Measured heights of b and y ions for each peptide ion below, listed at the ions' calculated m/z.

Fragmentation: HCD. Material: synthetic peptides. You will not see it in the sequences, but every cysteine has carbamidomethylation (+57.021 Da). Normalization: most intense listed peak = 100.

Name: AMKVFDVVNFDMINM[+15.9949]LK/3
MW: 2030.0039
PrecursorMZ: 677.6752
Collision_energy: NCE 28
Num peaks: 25
147.113 14 y1
203.085 3 b2
260.197 8 y2
331.180 4 b3
383.204 4 y6(2+)
396.210 3 b7(2+)
407.232 11 y3
430.248 17 b4
445.744 3 b8(2+)
502.765 4 b9(2+)
514.251 11 y8(2+)
521.275 64 y4
576.299 8 b10(2+)
577.317 12 b5
634.359 64 y5
692.344 42 b6
765.400 64 y6
791.412 100 b7
880.427 90 y7
890.480 39 b8
914.970 4 y15(2+)
1004.523 28 b9
1027.495 42 y8
1141.538 42 y9
1266.619 7 b11

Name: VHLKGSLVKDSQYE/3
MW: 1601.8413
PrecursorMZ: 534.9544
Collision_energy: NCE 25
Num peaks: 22
148.060 100 y1
237.135 35 b2
311.124 69 y2
311.687 1 b6(2+)
350.219 11 b3
368.229 8 b7(2+)
417.763 7 b8(2+)
434.706 1 y7(2+)
478.314 3 b4
481.811 4 b9(2+)
539.324 7 b10(2+)
582.840 7 b11(2+)
622.367 2 b6
627.322 2 y11(2+)
646.870 94 b12(2+)
683.864 16 y12(2+)
728.401 61 b13(2+)
735.451 5 b7
769.336 8 y6
834.520 13 b8
868.405 4 y7
962.615 1 b9

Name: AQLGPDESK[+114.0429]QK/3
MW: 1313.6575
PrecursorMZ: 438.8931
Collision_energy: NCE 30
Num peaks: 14
147.113 17 y1
200.103 90 b2
275.171 12 y2
313.187 9 b3
370.208 8 b4
473.235 100 y7(2+)
501.746 55 y8(2+)
517.309 19 y3
558.288 15 y9(2+)
604.341 49 y4
733.384 23 y5
848.411 38 y6
945.464 12 y7
1002.485 16 y8

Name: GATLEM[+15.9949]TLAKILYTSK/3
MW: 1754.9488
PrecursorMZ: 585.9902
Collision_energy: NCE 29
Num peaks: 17
129.066 14 b2
147.113 18 y1
230.114 16 b3
234.145 14 y2
335.193 11 y3
498.256 13 y4
611.340 17 y5
642.865 25 y11(2+)
707.387 100 y12(2+)
724.424 13 y6
763.929 69 y13(2+)
805.429 4 b15(2+)
814.452 43 y14(2+)
852.519 11 y7
923.556 13 y8
1036.640 4 y9
1137.688 5 y10

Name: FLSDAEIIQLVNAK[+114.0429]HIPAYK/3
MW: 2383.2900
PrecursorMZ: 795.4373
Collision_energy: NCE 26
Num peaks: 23
147.113 3 y1
261.160 25 b2
348.192 5 b3
463.219 2 b4
478.266 13 y4
534.256 2 b5
591.350 1 y5
627.851 2 y10(2+)
663.298 2 b6
728.409 2 y6
748.423 7 y12(2+)
776.383 3 b7
804.965 11 y13(2+)
861.507 12 y14(2+)
926.028 13 y15(2+)
961.547 10 y16(2+)
1019.060 12 y17(2+)
1062.576 100 y18(2+)
1119.118 7 y19(2+)
1119.599 7 b19(2+)
1155.627 4 y9
1254.695 2 y10
1367.779 2 y11

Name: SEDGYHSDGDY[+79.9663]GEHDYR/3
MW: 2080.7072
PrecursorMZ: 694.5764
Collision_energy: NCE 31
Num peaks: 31
175.119 9 y1
217.082 29 b2
295.638 20 y4(2+)
332.109 10 b3
338.182 100 y2
388.670 8 y6(2+)
389.130 8 b4
453.209 17 y3
510.185 39 y7(2+)
552.194 2 b5
567.698 5 y8(2+)
590.268 18 y4
596.209 25 y9(2+)
653.722 12 y10(2+)
689.253 16 b6
697.238 34 y11(2+)
719.311 5 y5
765.768 50 y12(2+)
776.332 16 y6
815.260 3 b14(2+)
847.299 9 y13(2+)
872.773 38 b15(2+)
875.810 24 y14(2+)
891.312 7 b8
933.324 39 y15(2+)
1019.362 9 y7
1063.360 21 b10
1191.410 13 y9
1306.437 7 y10
1393.469 8 y11
1492.454 5 b13

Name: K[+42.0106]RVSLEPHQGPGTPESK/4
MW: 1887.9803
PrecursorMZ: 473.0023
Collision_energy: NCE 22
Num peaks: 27
147.113 2 y1
230.624 62 y4(2+)
234.145 15 y2
257.161 7 b4(2+)
281.148 4 y5(2+)
313.703 7 b5(2+)
358.185 2 y7(2+)
363.187 4 y3
378.224 38 b6(2+)
378.856 1 y11(3+)
426.282 5 b3
443.574 2 b12(3+)
460.240 100 y4
477.256 20 b13(3+)
495.280 5 b8(2+)
513.314 15 b4
519.254 2 y10(2+)
561.288 4 y5
567.781 69 y11(2+)
587.820 35 b10(2+)
618.309 7 y6
626.398 23 b5
632.302 10 y12(2+)
664.857 68 b12(2+)
688.844 4 y13(2+)
715.381 34 b13(2+)
755.441 13 b6

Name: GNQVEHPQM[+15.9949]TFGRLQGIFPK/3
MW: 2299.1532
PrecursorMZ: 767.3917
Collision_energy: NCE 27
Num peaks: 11
244.166 100 y2
300.130 30 b3
391.234 20 y3
399.199 20 b4
665.300 30 b6
818.437 70 y14(2+)
886.967 50 y15(2+)
951.488 40 y16(2+)
955.471 40 b17(2+)
1001.022 20 y17(2+)
1029.005 80 b18(2+)

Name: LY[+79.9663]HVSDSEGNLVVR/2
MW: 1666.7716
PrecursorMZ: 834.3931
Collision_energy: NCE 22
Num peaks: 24
175.119 21 y1
274.187 18 y2
357.121 7 b2
373.256 12 y3
486.340 7 y4
494.180 32 b3
593.248 61 b4
600.383 4 y5
656.336 100 y12(2+)
657.404 18 y6
680.280 15 b5
777.851 11 y13(2+)
786.447 9 y7
795.307 43 b6
873.479 46 y8
882.339 5 b7
988.506 23 y9
1011.382 19 b8
1075.538 79 y10
1174.606 24 y11
1295.530 6 b11
1311.665 4 y12
1394.599 11 b12
1493.667 11 b13